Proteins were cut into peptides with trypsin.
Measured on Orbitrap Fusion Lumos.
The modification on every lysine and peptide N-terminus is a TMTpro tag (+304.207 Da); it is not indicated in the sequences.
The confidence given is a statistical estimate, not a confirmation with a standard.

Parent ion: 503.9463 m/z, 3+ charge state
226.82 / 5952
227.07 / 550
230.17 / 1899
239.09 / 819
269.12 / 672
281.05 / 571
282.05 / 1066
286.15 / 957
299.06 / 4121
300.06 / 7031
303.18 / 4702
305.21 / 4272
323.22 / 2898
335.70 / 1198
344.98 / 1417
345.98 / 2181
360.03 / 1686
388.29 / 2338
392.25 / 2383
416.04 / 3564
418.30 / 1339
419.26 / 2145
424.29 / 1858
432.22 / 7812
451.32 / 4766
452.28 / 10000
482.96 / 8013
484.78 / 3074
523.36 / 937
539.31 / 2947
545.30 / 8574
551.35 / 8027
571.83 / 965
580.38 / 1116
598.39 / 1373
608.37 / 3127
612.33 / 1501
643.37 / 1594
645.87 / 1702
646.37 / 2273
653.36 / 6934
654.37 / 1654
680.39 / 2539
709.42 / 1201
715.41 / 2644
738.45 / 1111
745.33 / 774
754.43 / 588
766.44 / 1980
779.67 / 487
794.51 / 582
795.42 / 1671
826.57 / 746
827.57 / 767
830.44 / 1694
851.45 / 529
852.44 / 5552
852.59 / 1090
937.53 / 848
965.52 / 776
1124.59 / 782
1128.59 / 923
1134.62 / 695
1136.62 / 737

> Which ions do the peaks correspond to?
286.15 (y2-NH3), 303.18 (y2), 305.21 (cleaved tag), 424.29 (a1), 432.22 (y3), 452.28 (b1), 523.36 (a2), 545.30 (y4), 551.35 (b2), 680.39 (b3), 715.41 (y6), 795.42 (b4), 830.44 (y7), 852.44 (b5), 937.53 (a6), 965.52 (b6)

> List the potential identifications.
{"FVEDGLIEQR": "high"}

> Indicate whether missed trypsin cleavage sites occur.
No, none.